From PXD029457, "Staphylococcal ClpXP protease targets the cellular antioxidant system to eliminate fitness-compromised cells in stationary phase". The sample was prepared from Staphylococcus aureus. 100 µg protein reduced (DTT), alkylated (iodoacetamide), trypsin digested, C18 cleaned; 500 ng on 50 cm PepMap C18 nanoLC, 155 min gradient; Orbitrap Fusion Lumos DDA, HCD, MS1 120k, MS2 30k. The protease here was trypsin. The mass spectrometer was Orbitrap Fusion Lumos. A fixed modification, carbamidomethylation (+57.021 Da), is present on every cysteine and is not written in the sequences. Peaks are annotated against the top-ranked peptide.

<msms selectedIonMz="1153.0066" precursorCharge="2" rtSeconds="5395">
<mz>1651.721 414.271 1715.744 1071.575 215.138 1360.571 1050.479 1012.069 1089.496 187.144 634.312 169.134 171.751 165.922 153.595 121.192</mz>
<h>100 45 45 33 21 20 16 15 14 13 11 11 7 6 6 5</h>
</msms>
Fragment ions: 634.312 = y6, 1050.479 = y10, 1360.571 = y12, 1651.721 = y15-CH4SO, 1715.744 = y15
Best hit: VTIEM[Oxidation]PEEYM[Oxidation]GDIMGDVTSR
Match probability: 60%
Measured neutral mass: 2303.999 Da